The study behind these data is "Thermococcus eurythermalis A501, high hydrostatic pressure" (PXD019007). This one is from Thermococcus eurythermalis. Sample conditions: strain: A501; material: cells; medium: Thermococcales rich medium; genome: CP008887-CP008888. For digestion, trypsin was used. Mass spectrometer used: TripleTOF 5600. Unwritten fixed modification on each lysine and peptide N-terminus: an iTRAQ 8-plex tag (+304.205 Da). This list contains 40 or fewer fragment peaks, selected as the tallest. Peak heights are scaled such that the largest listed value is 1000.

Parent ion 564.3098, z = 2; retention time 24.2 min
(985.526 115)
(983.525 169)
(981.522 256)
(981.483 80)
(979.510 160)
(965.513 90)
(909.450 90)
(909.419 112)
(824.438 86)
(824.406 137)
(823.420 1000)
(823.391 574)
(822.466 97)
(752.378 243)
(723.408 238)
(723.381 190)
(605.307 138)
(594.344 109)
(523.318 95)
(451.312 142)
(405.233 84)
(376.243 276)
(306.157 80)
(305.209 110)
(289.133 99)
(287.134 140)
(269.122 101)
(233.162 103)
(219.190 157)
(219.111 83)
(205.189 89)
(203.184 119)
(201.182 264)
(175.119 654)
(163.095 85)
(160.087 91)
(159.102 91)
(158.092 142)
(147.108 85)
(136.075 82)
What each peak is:
175.119	y1 +R
306.157	y2 +M
405.233	y3 +V
605.307	y5 +AE
752.378	y6 +F
376.243	b1 +A
523.318	b2 +F
594.344	b3 +A
723.408	b4 +E
822.466	b5 +V
158.092	y1-NH3
289.133	y2-NH3
Possible sequences:
* AFAEVMR: 99%
Bond coverage: 6 of 6 | Protein match: Regulator of amino acid metabolism, contains ACT domain protein (TEU_01620, A0A097QRN3) | Residues: 107-113 | Organism: Thermococcus eurythermalis | Neutral mass: 1126.605 Da | Stretches of unproven order: none